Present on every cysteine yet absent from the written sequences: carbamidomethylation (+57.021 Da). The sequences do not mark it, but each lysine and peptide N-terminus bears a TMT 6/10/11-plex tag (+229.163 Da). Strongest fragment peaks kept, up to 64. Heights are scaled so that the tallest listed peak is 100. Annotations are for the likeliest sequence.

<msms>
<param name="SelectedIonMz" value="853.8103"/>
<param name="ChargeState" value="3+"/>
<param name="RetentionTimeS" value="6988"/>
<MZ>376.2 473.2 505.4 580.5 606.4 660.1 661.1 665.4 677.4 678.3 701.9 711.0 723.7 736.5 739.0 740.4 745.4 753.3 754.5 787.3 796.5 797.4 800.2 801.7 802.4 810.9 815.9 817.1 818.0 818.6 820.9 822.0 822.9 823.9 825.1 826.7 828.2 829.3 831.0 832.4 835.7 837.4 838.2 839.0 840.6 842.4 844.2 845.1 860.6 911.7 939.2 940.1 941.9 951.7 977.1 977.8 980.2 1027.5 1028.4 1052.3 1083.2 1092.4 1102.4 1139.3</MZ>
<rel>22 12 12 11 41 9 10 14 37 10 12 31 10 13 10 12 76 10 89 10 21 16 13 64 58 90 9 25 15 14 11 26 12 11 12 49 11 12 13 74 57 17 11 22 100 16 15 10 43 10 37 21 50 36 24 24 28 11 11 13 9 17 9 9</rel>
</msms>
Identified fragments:
  840.6 y5
  810.9 b10^2
  754.5 b9^2
  745.4 b9-18^2
  941.9 b12^2
  860.6 b11^2
  606.4 y3
  677.4 y4
  711.0 b8^2
  977.8 b13^2
  376.2 y1
  505.4 y2
  580.5 b6^2
  678.3 y4 isotope
Suggested sequence: KIAEVCCTSIVYATEK
ID confidence: tentative
Next best: KLAEVCCTSIVYATEK (tentative)

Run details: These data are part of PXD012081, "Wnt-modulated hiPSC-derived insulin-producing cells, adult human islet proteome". Derived from Homo sapiens. Sample conditions: run type: fraction series; material: hiPSC-derived pancreatic endocrine cells and adult pancreatic islets (mixed in TMT pool); extract: basic pH reversed-phase peptide fraction. Enzyme used for proteolysis: trypsin. Instrument: Orbitrap Fusion (fragmentation by CID). Fragment masses are of low resolution, good to about 0.5 m/z.